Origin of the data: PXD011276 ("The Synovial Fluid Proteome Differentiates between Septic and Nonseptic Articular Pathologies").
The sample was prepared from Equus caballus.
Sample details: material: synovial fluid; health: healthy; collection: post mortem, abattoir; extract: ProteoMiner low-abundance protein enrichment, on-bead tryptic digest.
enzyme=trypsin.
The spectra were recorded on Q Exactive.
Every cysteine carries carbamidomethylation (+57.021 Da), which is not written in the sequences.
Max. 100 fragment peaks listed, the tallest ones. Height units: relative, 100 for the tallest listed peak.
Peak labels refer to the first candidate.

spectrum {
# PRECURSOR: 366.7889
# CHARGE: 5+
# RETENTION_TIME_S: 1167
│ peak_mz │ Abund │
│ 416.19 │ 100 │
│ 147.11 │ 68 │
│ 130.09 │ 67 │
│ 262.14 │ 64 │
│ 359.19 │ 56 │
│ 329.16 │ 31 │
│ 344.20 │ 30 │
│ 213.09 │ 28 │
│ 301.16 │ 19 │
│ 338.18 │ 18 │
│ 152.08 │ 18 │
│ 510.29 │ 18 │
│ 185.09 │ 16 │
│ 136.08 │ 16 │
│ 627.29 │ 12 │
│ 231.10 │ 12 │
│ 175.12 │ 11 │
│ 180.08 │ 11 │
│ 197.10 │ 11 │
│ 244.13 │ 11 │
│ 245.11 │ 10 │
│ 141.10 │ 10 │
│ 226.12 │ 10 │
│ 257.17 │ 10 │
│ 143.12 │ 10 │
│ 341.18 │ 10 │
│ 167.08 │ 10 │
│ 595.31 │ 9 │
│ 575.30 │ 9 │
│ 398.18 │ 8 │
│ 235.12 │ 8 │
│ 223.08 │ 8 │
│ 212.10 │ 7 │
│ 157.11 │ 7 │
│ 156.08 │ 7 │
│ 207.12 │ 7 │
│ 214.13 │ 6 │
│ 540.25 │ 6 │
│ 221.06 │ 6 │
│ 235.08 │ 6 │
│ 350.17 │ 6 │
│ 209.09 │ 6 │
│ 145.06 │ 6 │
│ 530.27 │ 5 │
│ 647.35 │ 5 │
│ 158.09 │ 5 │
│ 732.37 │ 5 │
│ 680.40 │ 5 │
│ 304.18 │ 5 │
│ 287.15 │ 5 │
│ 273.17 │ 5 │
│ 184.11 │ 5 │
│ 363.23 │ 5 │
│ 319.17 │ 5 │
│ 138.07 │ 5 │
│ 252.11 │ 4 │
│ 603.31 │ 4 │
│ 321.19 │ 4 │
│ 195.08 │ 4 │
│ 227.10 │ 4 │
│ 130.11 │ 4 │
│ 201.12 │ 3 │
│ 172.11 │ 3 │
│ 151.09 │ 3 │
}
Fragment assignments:
- y(1) +K, 147.11
- y(2) +D, 262.14
- y(3) +P, 359.19
- b(2) +SG, 145.06
- b(3) +R, 301.16
- b(3)^2, 151.09
- b(4) +D, 416.19
- b(6) +PN, 627.29
- y(1)-17, 130.09
- y(2)-18, 244.13
- y(2)-17, 245.11
- y(3)-18, 341.18
- b(4)-18, 398.18
- a(3), 273.17
- int PN-28, 184.11
- int DP-28, 185.09
- int PH-28, 207.12
- int PN, 212.10
- int DP, 213.09
- int GR, 214.13
- int PH, 235.12
- int NH, 252.11
- int FR, 304.18
- int GRD, 329.16
Top candidate: SGRDPNHFRPHGLPDK (good)
Modifications: none; Monoisotopic mass: 1828.9081 Da; Bond coverage: 7 of 15; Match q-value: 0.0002